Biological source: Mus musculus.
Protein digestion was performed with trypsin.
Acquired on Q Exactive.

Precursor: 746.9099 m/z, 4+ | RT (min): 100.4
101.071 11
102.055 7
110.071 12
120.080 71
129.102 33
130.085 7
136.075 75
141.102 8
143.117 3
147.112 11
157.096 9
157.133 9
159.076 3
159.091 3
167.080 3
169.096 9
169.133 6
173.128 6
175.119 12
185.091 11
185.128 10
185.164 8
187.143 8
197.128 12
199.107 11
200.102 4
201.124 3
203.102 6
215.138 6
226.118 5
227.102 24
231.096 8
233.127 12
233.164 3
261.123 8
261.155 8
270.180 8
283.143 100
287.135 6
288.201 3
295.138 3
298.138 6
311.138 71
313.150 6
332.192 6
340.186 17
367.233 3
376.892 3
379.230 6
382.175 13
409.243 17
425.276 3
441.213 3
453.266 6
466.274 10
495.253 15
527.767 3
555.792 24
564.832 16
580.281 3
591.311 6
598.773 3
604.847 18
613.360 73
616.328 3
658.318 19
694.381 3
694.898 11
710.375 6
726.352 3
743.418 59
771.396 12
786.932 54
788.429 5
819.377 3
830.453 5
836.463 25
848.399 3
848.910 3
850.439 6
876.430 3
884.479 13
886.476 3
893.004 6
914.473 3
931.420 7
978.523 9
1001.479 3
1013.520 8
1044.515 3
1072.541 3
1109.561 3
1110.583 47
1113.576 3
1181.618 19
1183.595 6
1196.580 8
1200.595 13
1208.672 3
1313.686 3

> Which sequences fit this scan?
VGLPSQQGFSAQLVSPYPPALPQRPPPR
Assignment confidence: very high, 99%

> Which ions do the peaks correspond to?
immonium Q 101.07, immonium F 120.08, a2 129.10, immonium Y 136.08, int PA-CO 141.10, b2 157.10, int AL-CO 157.13, int SA 159.08, int PS-H2O 167.08, int PA 169.10, y1 175.12, int PS 185.09, int AL 185.13, int AQ 200.10, int PQ 226.12, int PY-CO 233.13, int PY 261.12, b3 270.18, int SAQ 287.14, int PSQ-H2O 295.14, int PSQ 313.15, b4 367.23, y10+++ 376.89, int PPAL 379.23, y11+++ 409.24, y4 466.27, y10++ 564.83, y11-NH3++ 604.85, y11++ 613.36, y12++ 694.90, b7 710.38, y13++ 743.42, y14++ 786.93, y7-NH3 830.45, y15++ 836.46, a9 886.48, y16++ 893.00, b9 914.47, b11 1072.54, b12 1200.60, b13 1313.69